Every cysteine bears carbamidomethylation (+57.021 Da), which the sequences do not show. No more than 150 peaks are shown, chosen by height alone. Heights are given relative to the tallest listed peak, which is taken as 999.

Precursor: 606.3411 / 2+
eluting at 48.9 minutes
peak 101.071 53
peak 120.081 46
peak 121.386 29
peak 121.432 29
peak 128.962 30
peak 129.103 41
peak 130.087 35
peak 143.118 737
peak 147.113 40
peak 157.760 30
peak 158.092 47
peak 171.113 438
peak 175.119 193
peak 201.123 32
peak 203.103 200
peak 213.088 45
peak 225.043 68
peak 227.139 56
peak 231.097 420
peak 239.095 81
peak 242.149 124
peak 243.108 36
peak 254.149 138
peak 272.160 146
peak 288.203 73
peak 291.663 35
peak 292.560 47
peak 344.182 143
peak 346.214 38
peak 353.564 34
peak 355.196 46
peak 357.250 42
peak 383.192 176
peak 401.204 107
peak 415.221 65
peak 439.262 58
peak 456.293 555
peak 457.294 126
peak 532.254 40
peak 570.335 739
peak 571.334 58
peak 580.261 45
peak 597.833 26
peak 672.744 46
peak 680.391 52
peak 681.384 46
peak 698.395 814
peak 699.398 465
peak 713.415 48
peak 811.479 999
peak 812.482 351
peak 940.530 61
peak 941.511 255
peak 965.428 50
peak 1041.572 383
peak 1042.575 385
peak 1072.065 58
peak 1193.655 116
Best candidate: AVTELQNPAIR, high, 99%
PTMs: none | Precursor error: +0.5 ppm | Bond coverage: 8 of 10 | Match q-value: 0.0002 | Protein's organism: Drosophila melanogaster | Measured neutral mass: 1210.668 Da
Labelled peaks:
mz,ion
175.119,y1
288.203,y2
456.293,y4
570.335,y5
698.395,y6
811.479,y7
940.530,y8
1041.572,y9
171.113,b2
272.160,b3
401.204,b4
158.092,y1-NH3
439.262,y4-NH3
254.149,b3-H2O
383.192,b4-H2O
143.118,a2
597.833,prec-NH3++
201.123,int(VT)
203.103,int(TE-CO)
213.088,int(TE-H2O)
231.097,int(TE)
242.149,int(LQ)
243.108,int(QN)
344.182,int(TEL)
101.071,Q immonium
457.294,y4 isotope
571.334,y5 isotope
699.398,y6 isotope
812.482,y7 isotope
1042.575,y9 isotope

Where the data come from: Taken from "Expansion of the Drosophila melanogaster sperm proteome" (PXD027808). The sample was taken from Drosophila melanogaster. Experimental condition: strain: w1118; material: sperm from seminal vesicles; time: 7 days old; medium: cornmeal medium. Proteolytic enzyme: trypsin. The instrument was Q Exactive.